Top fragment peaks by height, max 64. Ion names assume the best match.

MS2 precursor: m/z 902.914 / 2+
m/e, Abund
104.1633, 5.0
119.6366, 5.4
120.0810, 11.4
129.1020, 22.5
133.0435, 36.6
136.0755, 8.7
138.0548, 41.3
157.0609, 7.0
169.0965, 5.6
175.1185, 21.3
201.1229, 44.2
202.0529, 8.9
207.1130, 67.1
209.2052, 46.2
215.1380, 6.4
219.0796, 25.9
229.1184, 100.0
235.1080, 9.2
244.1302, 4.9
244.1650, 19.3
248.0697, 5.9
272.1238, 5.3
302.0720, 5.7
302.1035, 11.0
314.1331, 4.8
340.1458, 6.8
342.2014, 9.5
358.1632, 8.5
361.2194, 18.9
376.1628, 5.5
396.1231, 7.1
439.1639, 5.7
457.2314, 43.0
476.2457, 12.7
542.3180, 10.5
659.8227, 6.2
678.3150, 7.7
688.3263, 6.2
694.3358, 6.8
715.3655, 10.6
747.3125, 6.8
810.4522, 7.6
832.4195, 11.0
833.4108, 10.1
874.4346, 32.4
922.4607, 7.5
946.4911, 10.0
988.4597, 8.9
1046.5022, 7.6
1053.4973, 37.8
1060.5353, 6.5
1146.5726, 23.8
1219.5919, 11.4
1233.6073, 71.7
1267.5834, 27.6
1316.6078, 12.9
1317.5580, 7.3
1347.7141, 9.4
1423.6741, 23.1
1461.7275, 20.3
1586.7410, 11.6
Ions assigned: 244.17 y2 | 694.34 y6 | 922.46 y8 | 1053.50 y9 | 1267.58 y11 | 1423.67 y13 | 1586.74 y14 | 219.08 b2 | 439.16 b4 | 129.10 y1-H2O | 688.33 b7-CH4SO | 120.08 immonium F | 136.08 immonium Y
Shortlist:
- AM(ox)YGVDVMLDSSFEPK, 0.99
Modified residues: oxidation on M2; Monoisotopic mass: 1803.8059 Da; Explained intensity: 20%; Backbone bonds with an ion: 8 of 15; Measured neutral mass: 1803.813 Da
Likely co-fragmented peptide: VEIDISSNLNELDSVR [z=2] - 175.12 y1 | 229.12 b2 | 342.20 b3 | 361.22 y3 | 457.23 b4 | 476.25 y4 | 832.42 y7 | 1146.57 y10 | 1233.61 y11

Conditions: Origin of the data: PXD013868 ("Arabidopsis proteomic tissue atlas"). Organism: Arabidopsis thaliana. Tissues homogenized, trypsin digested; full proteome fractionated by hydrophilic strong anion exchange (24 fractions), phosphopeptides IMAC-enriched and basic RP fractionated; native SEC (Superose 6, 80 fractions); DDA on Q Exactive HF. Recorded for this sample: strain: Columbia-0; genotype: wild type. Proteins were cut into peptides with trypsin. Data were collected with HCD fragmentation on Q Exactive HF.